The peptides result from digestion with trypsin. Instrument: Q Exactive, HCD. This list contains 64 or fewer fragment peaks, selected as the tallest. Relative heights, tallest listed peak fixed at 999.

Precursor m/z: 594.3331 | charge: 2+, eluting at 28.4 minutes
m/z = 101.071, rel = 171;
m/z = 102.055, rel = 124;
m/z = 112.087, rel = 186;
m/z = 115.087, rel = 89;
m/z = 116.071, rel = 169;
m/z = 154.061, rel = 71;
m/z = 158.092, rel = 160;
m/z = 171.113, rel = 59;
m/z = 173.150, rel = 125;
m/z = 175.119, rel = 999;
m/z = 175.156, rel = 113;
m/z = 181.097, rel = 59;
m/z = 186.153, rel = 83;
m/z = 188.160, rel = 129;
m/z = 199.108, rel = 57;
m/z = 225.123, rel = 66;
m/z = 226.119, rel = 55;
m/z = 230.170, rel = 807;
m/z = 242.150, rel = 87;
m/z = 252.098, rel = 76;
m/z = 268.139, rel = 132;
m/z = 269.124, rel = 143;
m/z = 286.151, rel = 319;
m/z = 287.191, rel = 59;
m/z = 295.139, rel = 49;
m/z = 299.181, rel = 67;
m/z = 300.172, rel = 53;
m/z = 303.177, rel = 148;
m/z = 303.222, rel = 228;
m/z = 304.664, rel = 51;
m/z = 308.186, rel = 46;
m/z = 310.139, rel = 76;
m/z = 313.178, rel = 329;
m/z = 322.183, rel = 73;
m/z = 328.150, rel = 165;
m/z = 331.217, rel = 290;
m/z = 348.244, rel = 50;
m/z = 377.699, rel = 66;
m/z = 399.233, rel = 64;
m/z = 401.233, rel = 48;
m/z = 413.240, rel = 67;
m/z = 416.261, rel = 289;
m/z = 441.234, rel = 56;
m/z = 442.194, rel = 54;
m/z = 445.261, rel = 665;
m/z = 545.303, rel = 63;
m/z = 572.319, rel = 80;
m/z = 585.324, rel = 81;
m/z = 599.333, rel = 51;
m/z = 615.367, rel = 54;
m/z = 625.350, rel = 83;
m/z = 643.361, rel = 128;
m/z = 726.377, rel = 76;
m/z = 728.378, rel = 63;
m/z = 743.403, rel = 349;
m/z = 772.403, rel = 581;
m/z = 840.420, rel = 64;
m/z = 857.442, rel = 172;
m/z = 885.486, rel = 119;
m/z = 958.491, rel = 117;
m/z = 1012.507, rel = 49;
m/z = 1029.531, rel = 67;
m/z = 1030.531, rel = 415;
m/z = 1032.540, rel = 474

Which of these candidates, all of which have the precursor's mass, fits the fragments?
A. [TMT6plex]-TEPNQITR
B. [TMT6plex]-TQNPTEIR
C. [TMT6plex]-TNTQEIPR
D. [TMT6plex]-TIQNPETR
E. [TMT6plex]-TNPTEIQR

Answer: E

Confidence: 0.99
Assignments: 101.071 (Q immonium), 102.055 (E immonium), 112.087 (R-NH3 immonium), 158.092 (y1-NH3), 171.113 (int PT-CO), 175.119 (y1), 181.097 (int PT-H2O), 199.108 (int PT), 230.170 (whole tag), 242.150 (int IQ), 286.151 (y2-NH3), 303.177 (y2), 303.222 (a1), 310.139 (int PTE-H2O), 328.150 (int PTE), 331.217 (b1), 399.233 (y3-NH3), 416.261 (y3), 441.234 (int PTEI), 442.194 (int NPTE), 445.261 (b2), 545.303 (y4), 585.324 (p-H2O++), 615.367 (a4), 625.350 (b4-H2O), 643.361 (b4), 726.377 (y6-NH3), 743.403 (y6), 772.403 (b5), 840.420 (y7-NH3), 857.442 (y7), 885.486 (b6)